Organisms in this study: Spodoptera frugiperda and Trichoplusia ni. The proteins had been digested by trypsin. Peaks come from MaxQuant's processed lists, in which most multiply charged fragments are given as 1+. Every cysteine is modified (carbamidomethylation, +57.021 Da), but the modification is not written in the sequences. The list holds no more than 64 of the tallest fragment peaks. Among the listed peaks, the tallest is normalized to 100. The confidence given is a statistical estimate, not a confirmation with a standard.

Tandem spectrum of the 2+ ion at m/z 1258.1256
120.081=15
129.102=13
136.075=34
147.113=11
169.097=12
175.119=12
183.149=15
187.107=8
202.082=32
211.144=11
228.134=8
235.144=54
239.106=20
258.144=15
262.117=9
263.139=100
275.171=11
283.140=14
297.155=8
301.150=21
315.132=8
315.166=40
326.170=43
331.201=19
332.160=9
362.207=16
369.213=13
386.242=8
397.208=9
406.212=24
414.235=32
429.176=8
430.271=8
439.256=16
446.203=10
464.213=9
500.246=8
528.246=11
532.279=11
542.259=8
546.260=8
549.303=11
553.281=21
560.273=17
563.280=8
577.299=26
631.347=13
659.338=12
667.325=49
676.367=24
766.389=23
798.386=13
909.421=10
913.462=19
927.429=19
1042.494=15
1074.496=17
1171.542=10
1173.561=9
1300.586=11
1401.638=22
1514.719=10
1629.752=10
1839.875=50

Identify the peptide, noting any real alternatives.
VYVSNLPLDLTEEEFVNFMQK
Probability correct: 99%

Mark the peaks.
120.081,Imm-F
129.102,y_1-H2O
136.075,Imm-Y
147.113,y_1
169.097,int. VS-H2O
183.149,int. LP-CO
187.107,int. VS
202.082,int. SN
211.144,int. LP
228.134,int. NL
235.144,a_2
258.144,y_2-NH3
262.117,int. NF
263.139,b_2
275.171,y_2
283.140,int. VSN-H2O
297.155,int. SNL-H2O
301.150,int. VSN
315.166,int. SNL
326.170,int. PLD
362.207,b_3
406.212,y_3
414.235,int. VSNL
439.256,int. LPLD
464.213,int. YVSN
546.260,b_5-NH3
553.281,y_4
563.280,b_5
659.338,b_6-NH3
667.325,y_5
676.367,b_6
766.389,y_6
913.462,y_7
1042.494,y_8
1171.542,y_9
1300.586,y_10
1401.638,y_11
1514.719,y_12
1629.752,y_13
1839.875,y_15

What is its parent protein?
17S U2 SnRNP complex component HTATSF1 (LOC118275865, A0A9R0EPW8, Spodoptera frugiperda), residues 247 to 267 (not unique: other genes encoding it, 1).

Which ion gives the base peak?
The ion b_2 accounts for m/z 263.139: the first 2 residues (VY), charge 1+.

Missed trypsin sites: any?
No missed cleavages.

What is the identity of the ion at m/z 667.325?
The identity of the m/z 667.325 peak is y_5: the last 5 residues (NFMQK), charge 1+.